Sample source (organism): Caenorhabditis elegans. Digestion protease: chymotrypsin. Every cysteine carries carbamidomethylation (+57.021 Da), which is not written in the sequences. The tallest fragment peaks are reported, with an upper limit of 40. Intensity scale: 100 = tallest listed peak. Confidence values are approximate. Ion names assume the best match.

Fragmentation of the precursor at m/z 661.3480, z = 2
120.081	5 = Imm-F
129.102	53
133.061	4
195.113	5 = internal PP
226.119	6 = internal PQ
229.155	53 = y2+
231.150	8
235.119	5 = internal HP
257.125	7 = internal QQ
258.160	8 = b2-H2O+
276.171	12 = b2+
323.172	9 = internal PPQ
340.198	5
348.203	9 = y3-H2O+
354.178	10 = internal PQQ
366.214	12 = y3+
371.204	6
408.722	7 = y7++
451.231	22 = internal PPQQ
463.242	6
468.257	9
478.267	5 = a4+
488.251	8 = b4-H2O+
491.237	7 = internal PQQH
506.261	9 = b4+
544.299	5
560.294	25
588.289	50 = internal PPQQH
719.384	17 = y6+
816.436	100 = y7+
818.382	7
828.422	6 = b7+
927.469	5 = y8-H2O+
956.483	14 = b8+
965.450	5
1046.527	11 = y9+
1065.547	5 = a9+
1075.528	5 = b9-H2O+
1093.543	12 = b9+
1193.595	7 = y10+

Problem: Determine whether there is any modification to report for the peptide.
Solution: No modifications to list.

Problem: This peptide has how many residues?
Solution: The peptide has 11 residues.

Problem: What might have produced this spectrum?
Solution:
1. KFTEPPQQHPL | 99%

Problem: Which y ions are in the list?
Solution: y2, y3, y6, y7, y9 and y10.